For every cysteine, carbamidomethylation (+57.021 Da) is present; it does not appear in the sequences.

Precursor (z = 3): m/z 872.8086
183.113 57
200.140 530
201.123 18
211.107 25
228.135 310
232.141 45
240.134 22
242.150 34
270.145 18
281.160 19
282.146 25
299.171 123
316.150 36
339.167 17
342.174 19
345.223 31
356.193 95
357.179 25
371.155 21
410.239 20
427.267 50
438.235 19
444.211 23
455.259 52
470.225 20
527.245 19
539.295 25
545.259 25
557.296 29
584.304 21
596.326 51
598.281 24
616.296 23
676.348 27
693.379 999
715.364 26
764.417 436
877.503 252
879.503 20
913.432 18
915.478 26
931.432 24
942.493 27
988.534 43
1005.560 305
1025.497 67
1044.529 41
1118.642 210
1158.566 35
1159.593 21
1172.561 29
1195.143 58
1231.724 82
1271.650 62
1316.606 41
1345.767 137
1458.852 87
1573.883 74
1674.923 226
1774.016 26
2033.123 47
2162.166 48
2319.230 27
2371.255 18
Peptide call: NIAGVETSAVTDLNLLQLAPGGHLGR
Probability: 99%
Other contenders: nothing close
Modifications: none
Precursor mass error: +0.3 ppm
Explained intensity: 89%
Bonds covered: 19 of 25
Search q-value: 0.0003
Measured neutral mass: 2615.404 Da
Order taken from the database: N1-I2, T7-A9, G21-H23, G25-R26
Marked peaks:
183.113 57 internal VT-H2O
200.140 530 a2
201.123 18 internal VT
211.107 25 b2-NH3
228.135 310 b2
232.141 45 y2
240.134 22 ?
242.150 34 internal LQ
270.145 18 ?
281.160 19 b3-H2O
282.146 25 b3-NH3
299.171 123 b3
316.150 36 internal VTD
339.167 17 b4-NH3
342.174 19 ?
345.223 31 y3
356.193 95 b4
357.179 25 internal AGVE
371.155 21 ?
410.239 20 internal QLAP
427.267 50 a5
438.235 19 b5-NH3
444.211 23 internal TDLN
455.259 52 b5
470.225 20 ?
527.245 19 ?
539.295 25 ?
545.259 25 ?
557.296 29 ?
584.304 21 b6
596.326 51 y6
598.281 24 ?
616.296 23 ?
676.348 27 y7-NH3
693.379 999 y7
715.364 26 ?
764.417 436 y8
877.503 252 y9
879.503 20 ?
913.432 18 ?
915.478 26 ?
931.432 24 ?
942.493 27 b10
988.534 43 y10-NH3
1005.560 305 y10
1025.497 67 ?
1044.529 41 ?
1118.642 210 y11
1158.566 35 b12
1159.593 21 ?
1172.561 29 ?
1195.143 58 y24(2+)
1231.724 82 y12
1271.650 62 b13
1316.606 41 ?
1345.767 137 y13
1458.852 87 y14
1573.883 74 y15
1674.923 226 y16
1774.016 26 y17
2033.123 47 y20
2162.166 48 y21
2319.230 27 ?
2371.255 18 y24-H2O

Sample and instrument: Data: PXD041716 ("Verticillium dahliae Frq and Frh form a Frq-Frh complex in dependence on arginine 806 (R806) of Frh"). The sample was taken from Verticillium dahliae JR2. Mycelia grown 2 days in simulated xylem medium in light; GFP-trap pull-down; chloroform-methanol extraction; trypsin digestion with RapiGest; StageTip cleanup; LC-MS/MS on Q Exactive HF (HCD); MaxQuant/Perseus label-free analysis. The proteins underwent trypsin digestion. The measurements were made on Q Exactive HF. The software merged each recognised isotope cluster into one peak at charge 1.